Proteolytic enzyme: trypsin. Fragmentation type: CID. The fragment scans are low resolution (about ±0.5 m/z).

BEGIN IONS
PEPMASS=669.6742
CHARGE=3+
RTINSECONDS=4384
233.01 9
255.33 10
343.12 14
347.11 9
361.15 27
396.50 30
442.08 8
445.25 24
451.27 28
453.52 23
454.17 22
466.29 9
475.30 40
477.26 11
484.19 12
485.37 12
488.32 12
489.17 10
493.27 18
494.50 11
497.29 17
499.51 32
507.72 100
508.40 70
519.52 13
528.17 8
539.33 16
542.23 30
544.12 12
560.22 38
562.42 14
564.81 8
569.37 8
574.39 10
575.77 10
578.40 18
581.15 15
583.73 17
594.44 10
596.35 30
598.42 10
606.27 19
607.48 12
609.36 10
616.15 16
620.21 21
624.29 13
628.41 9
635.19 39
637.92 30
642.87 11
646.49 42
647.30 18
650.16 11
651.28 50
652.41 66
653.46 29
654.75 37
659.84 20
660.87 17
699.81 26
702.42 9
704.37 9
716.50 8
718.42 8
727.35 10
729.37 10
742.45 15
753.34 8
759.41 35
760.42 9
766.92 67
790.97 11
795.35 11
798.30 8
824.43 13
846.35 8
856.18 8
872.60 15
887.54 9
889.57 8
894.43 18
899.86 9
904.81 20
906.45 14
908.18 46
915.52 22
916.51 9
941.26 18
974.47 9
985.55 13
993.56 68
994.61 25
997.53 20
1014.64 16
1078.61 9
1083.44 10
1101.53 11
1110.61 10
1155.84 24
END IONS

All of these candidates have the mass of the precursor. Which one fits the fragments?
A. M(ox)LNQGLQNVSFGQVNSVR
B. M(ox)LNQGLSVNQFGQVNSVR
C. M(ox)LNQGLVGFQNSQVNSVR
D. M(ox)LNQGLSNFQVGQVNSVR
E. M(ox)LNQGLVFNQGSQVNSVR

A; M(ox)LNQGLQNVSFGQVNSVR. Matched ions (b and y): 14 for A, 12 for B, 6 for C, 9 for D and 8 for E.

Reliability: very strong, 99%
Annotated peaks: [(361.15, "y3"), (475.30, "y4"), (497.29, "y9^2"), (507.72, "b9^2"), (542.23, "b5-H2O or b10-H2O^2"), (560.22, "b5"), (574.39, "y5"), (702.42, "y6"), (759.41, "y7"), (760.42, "y7 iso1"), (766.92, "b14^2"), (889.57, "y8-NH3"), (906.45, "y8"), (908.18, "b17-H2O^2"), (915.52, "b8"), (916.51, "b8 iso1"), (993.56, "y9"), (994.61, "y9 iso1"), (1101.53, "b10")]